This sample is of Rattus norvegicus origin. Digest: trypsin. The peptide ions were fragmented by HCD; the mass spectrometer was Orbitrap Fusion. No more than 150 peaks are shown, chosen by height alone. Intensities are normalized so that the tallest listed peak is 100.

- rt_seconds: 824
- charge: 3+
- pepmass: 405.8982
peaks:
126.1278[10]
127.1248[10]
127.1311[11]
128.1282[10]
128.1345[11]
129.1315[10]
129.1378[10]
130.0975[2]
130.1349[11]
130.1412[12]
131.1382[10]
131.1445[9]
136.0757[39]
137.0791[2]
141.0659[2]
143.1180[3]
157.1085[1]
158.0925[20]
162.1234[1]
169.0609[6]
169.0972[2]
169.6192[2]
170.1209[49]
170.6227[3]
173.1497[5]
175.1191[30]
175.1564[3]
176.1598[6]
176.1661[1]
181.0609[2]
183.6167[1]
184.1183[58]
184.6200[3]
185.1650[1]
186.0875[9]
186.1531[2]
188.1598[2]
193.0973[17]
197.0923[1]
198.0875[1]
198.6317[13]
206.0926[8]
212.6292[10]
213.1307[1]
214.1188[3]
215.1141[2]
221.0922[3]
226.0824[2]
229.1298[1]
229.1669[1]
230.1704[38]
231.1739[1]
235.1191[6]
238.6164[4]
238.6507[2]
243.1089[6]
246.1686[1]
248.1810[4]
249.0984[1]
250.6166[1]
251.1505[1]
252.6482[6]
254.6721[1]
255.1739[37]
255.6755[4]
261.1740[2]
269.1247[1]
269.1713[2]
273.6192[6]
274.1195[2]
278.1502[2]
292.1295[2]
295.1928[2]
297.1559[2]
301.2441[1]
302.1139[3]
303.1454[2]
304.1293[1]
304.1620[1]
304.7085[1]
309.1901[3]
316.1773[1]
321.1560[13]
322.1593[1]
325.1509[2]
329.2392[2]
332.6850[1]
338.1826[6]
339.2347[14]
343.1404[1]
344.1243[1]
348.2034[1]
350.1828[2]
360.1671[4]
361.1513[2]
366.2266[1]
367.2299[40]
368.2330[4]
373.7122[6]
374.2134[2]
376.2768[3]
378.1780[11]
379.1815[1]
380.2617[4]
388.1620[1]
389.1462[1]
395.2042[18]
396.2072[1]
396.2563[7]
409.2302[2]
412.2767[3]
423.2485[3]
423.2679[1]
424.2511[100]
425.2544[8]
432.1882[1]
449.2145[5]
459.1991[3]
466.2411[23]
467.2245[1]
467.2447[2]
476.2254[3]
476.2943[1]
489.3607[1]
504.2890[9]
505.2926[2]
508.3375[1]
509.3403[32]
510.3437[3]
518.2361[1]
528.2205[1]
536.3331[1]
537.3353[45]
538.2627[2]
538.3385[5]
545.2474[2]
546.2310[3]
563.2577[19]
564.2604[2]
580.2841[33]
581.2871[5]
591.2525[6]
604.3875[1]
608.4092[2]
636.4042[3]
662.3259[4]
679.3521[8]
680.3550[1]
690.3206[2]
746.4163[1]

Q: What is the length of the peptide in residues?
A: A total of 9 residues.

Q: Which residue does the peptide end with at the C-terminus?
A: R, that is, arginine.

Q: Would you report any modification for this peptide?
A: Yes, this peptide carries a TMT 6/10/11-plex tag on the N-terminus.

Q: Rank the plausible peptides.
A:
* [+229.1629]-HGLVNAGYR (99%)

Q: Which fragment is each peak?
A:
- 175.1191: y1
- 338.1826: y2
- 395.2042: y3
- 466.2411: y4
- 580.2841: y5
- 679.3521: y6
- 367.2299: b1
- 184.1183: b1++
- 424.2511: b2
- 212.6292: b2++
- 537.3353: b3
- 269.1713: b3++
- 636.4042: b4
- 157.1085: y1-H2O
- 158.0925: y1-NH3
- 321.1560: y2-NH3
- 378.1780: y3-NH3
- 449.2145: y4-NH3
- 563.2577: y5-NH3
- 662.3259: y6-NH3
- 339.2347: a1
- 396.2563: a2
- 509.3403: a3
- 608.4092: a4
- 186.0875: NA internal
- 193.0973: GY-CO internal
- 214.1188: VN internal
- 221.0922: GY internal
- 243.1089: NAG internal
- 292.1295: AGY internal
- 136.0757: imm Y
- 230.1704: intact tag
- 126.1278: reporter ion
- 127.1248: reporter ion
- 127.1311: reporter ion
- 128.1282: reporter ion
- 128.1345: reporter ion
- 129.1315: reporter ion
- 129.1378: reporter ion
- 130.1349: reporter ion
- 130.1412: reporter ion
- 131.1382: reporter ion
- 131.1445: reporter ion
- 137.0791: imm Y 13C
- 184.6200: b1++ 13C
- 213.1307: b2++ 13C
- 231.1739: intact tag 13C
- 322.1593: y2-NH3 13C
- 368.2330: b1 13C
- 379.1815: y3-NH3 13C
- 396.2072: y3 13C
- 425.2544: b2 13C
- 467.2447: y4 13C
- 510.3437: a3 13C
- 538.3385: b3 13C
- 564.2604: y5-NH3 13C
- 581.2871: y5 13C
- 680.3550: y6 13C

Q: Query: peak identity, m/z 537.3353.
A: At m/z 537.3353: b3, corresponding to the first 3 residues (HGL), charge 1+.

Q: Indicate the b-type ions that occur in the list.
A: b1, b2, b3 and b4.

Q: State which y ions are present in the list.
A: y1, y2, y3, y4, y5 and y6.